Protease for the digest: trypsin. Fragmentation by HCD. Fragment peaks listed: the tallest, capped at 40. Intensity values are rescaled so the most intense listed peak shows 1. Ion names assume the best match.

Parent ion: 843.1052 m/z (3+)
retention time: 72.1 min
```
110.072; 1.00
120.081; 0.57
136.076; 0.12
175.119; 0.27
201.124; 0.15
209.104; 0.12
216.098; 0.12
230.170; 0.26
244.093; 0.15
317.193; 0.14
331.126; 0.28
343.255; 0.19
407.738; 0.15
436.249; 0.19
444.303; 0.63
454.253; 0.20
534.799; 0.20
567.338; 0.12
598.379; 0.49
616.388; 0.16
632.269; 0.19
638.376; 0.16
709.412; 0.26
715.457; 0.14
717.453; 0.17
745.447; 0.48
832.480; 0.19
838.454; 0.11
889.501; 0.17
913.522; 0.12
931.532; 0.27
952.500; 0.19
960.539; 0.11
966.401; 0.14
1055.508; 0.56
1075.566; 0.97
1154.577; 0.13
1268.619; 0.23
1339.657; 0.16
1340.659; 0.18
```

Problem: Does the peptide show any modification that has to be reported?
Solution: Yes, a TMT 6/10/11-plex tag on the N-terminus.

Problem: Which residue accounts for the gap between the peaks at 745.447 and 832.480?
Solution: Observed difference: 87.033. Matching residue: serine (S). Residue mass: 87.032.

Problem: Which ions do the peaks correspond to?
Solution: 110.072 immonium H, 120.081 immonium F, 175.119 y1, 209.104 int(HA), 216.098 int(SGA), 230.170 tag ion, 244.093 int(NE), 317.193 y3, 331.126 int(SGAD), 343.255 b1, 444.303 b2, 454.253 y4, 567.338 y5, 598.379 b4, 638.376 y6, 709.412 y7, 717.453 a5, 745.447 b5, 832.480 b6, 838.454 y8, 889.501 b7, 952.500 y9, 960.539 b8, 1055.508 y10, 1075.566 b9, 1154.577 y11, 1268.619 y12, 1339.657 y13, 1340.659 y13 isotope

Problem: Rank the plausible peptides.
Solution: (tmt)-LTPGFSGADIANVCNEAALHAAR
Match confidence: confident

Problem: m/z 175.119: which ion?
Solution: Ion y1 is the peak at m/z 175.119: the last residue (R), charge 1+.

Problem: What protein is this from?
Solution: EG:100G10.7 protein (Spg7, O76867), residues 546 to 568.